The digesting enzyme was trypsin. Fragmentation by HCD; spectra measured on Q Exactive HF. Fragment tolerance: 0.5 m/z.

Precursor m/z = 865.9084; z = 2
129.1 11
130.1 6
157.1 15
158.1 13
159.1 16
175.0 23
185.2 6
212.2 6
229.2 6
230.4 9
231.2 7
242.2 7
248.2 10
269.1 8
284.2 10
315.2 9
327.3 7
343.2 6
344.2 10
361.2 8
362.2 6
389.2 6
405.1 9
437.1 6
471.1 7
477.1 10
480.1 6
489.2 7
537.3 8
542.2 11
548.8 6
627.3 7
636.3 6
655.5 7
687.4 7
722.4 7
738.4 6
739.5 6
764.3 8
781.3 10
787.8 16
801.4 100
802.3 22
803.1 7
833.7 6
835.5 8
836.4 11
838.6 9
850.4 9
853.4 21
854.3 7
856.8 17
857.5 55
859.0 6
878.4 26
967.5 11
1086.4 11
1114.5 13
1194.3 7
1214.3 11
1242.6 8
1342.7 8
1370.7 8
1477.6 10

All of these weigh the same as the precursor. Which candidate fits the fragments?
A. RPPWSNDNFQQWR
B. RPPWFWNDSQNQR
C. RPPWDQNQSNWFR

A, peptide RPPWSNDNFQQWR. Matched b and y fragment ions: 16 for A, 6 for B and 6 for C.

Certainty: very strong
Identified fragments: 175.0 y1, 361.2 y2, 489.2 y3, 764.3 y5, 878.4 y6, 1194.3 y9, 1477.6 y11, 787.8 y12²⁺, 537.3 b4, 738.4 b6, 853.4 b7, 967.5 b8, 1114.5 b9, 1242.6 b10, 1370.7 b11, 157.1 y1-H2O, 343.2 y2-H2O, 344.2 y2-NH3, 471.1 y3-H2O, 836.4 b7-NH3, 129.1 a1, 1086.4 a9, 856.8 prec-H2O²⁺, 159.1 immonium W, 854.3 b7 13C